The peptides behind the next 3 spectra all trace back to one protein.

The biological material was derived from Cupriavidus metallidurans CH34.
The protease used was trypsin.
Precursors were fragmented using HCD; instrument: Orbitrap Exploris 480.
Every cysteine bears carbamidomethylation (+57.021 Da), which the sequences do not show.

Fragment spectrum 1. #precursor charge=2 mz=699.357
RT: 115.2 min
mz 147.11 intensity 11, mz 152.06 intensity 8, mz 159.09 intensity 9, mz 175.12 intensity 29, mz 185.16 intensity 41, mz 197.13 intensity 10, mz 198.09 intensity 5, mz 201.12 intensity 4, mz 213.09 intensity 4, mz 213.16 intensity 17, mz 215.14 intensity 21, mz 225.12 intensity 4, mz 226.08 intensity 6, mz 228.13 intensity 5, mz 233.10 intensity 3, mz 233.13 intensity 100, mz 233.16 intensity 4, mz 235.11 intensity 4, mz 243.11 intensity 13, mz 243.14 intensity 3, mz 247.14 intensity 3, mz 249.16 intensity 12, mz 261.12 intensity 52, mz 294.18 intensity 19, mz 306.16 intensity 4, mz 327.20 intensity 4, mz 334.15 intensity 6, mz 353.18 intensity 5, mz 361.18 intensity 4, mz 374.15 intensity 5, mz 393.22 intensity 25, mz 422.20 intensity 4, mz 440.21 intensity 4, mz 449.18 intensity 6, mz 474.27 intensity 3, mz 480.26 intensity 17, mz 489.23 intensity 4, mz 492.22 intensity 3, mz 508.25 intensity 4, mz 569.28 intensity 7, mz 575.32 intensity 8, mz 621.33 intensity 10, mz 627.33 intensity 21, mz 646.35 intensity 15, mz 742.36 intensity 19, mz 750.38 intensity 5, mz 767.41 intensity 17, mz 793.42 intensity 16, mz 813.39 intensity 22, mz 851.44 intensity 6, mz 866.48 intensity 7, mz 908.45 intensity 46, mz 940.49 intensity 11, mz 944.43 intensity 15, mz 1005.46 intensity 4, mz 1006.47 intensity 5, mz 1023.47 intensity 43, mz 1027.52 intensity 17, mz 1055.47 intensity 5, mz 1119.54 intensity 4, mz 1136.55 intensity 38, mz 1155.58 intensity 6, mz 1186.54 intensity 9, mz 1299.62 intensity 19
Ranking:
* EIQSFFATLADR (high)
Fragment ions:
  175.12 y1
  215.14 a2
  225.12 b2-18
  243.14 b2
  353.18 b3-18
  361.18 y3
  440.21 b4-18
  474.27 y4
  569.28 y10-18^2+
  575.32 y5
  646.35 y6
  793.42 y7
  940.49 y8
  1027.52 y9
  1155.58 y10

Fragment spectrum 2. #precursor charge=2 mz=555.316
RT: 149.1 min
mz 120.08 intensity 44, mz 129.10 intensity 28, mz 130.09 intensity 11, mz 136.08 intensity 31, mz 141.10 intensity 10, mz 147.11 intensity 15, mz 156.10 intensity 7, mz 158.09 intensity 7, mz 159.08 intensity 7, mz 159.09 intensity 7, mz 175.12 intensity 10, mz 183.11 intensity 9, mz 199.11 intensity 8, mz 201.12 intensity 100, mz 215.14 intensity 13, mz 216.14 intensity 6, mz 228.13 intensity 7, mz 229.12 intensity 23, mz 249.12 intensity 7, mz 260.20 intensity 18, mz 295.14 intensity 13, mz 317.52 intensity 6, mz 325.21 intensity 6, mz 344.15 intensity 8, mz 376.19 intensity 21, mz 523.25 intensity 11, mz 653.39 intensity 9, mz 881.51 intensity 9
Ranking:
* DIDIFFVLK (high)
Fragment ions:
  120.08 immonium F
  129.10 y1-18
  130.09 y1-17
  147.11 y1
  201.12 a2
  229.12 b2
  260.20 y2
  295.14 internal FF
  344.15 b3
  376.19 internal DIF
  653.39 y5
  881.51 y7

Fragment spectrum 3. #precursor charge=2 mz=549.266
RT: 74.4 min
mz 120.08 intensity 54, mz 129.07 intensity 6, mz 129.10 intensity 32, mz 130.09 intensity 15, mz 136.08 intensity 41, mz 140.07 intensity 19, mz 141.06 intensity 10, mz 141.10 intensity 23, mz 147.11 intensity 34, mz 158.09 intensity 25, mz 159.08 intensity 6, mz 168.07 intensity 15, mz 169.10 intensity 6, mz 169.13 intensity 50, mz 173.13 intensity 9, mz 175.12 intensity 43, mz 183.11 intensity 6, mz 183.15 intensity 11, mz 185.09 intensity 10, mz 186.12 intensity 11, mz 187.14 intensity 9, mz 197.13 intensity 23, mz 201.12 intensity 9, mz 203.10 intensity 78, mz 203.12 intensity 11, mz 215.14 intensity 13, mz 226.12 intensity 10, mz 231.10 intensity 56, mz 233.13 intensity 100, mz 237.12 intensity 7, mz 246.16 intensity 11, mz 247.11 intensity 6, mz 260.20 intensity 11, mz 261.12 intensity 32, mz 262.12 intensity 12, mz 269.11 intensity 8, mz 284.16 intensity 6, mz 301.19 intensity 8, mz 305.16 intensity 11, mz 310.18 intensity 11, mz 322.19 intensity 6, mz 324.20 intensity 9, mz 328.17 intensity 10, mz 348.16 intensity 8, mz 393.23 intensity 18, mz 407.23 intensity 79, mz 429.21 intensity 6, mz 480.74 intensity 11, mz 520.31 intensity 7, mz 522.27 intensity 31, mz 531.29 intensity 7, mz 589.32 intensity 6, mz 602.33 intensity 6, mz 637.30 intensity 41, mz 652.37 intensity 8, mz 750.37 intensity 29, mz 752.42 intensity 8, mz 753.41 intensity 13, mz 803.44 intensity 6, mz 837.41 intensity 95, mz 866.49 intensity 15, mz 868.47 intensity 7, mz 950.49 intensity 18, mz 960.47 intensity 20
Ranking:
* M[Oxidation]LSIDEAFR (high)
Fragment ions:
  120.08 immonium F
  158.09 y1-17
  175.12 y1
  197.13 b2-64
  233.13 a2
  261.12 b2
  284.16 b3-64
  305.16 y2-17
  322.19 y2
  348.16 b3
  393.23 y3
  522.27 y4
  637.30 y5
  750.37 y6
  837.41 y7
  950.49 y8

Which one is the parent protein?
Nucleotidyltransferase (Rmet_2340, Q1LKV9).

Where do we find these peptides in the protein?
MLSIDEAFR (1-9), DIDIFFVLK (62-70), EIQSFFATLADR (221-232).

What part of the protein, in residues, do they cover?
Covered residues: 30/300 (10%).